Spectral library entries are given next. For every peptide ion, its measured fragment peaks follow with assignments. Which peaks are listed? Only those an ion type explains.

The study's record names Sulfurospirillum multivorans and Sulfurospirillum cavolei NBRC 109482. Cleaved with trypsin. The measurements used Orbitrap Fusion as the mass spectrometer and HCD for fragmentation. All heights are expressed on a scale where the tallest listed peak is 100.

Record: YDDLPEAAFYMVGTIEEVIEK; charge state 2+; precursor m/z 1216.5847
129.102 9 y_1-H2O
136.076 25 immonium Y
227.103 17 internal-PE
258.144 8 y_2-H2O
276.155 11 y_2
279.098 8 b_2
298.139 31 internal-PEA
369.177 29 internal-PEAA
389.239 20 y_3
394.124 100 b_3
479.214 14 a_4
488.308 11 y_4
507.209 11 b_4
617.350 12 y_5
679.309 13 internal-PEAAFY
746.394 18 y_6
776.345 9 a_7
804.343 9 b_7
859.478 15 y_7
875.380 9 b_8
954.481 8 y_17-H2O²⁺
960.525 12 y_8
963.483 12 y_17²⁺
1017.547 61 y_9
1116.612 35 y_10
1247.655 33 y_11
1410.719 30 y_12
1557.790 23 y_13
1628.824 26 y_14
1699.857 9 y_15
1925.958 11 y_17
Conf.: very strong